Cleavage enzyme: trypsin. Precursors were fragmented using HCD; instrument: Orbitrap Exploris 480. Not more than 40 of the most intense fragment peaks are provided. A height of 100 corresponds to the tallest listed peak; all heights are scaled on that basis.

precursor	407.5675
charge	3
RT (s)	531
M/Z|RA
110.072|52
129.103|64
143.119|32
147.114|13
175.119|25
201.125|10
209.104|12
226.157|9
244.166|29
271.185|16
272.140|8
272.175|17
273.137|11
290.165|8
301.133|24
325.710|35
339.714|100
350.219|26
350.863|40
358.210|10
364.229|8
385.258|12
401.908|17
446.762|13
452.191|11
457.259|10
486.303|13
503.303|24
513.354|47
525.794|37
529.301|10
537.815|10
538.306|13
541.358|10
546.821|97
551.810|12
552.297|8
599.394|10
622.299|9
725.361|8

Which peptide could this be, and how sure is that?
1. GIHADGALKNPK | near certain

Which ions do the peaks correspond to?
147.114 = y1 | 244.166 = y2 | 358.210 = y3 | 486.303 = y4 | 599.394 = y5 | 364.229 = y7 2+ | 457.259 = y9 2+ | 525.794 = y10 2+ | 350.863 = y10 3+ | 622.299 = b7 | 129.103 = y1-H2O | 226.157 = y2-H2O | 290.165 = b3-H2O | 143.119 = a2 | 110.072 = Imm-H